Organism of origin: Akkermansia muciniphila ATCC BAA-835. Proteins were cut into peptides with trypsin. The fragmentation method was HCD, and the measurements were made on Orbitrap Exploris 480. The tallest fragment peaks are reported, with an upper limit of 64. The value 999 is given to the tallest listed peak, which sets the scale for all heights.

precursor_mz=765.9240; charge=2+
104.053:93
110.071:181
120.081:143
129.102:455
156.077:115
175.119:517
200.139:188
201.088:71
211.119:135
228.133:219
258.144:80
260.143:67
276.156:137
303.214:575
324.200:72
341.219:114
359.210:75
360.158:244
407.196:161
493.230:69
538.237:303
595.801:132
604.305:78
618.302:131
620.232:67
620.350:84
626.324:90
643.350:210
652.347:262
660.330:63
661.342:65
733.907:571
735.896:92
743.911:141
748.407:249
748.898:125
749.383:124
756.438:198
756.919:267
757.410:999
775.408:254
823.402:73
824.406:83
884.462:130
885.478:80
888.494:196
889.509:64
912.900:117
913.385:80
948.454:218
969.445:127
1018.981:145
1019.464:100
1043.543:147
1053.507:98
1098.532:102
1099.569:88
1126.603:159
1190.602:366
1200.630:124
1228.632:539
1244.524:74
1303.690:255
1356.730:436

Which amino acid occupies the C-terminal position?
Arginine (R)

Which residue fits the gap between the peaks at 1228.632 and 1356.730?
The peaks are 128.098 apart, matching lysine (K) with residue mass 128.095.

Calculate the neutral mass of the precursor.
That works out to 1529.833 Da: (m/z − 1.00728) × 2.

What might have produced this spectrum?
ARLFGTEIPNEKR
Match confidence: 99%

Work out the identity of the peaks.
- 757.410: precursor-NH3 2+
- 303.214: y2
- 1228.632: b11
- 175.119: y1
- 1356.730: b12
- 1190.602: y10
- 756.919: precursor-H2O 2+
- 652.347: y11 2+
- 1303.690: y11
- 775.408: b7
- 643.350: y5
- 756.438: y6
- 888.494: b8
- 1043.543: y9
- 120.081: imm. F
- 211.119: b2-NH3
- 595.801: y10 2+
- 1200.630: a11
- 626.324: y5-NH3
- 885.478: y7
- 258.144: EK internal
- 324.200: b3-NH3

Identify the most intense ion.
m/z 757.410 is precursor-NH3 2+: the whole peptide after loss of ammonia.

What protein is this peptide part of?
Small ribosomal subunit protein uS13 (rpsM, B2UNG5), residues 2 to 14.

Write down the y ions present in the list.
y1, y2, y5, y6, y7, y9, y10 and y11.

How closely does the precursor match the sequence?
The expected m/z is 765.9230, making the error +1.3 ppm.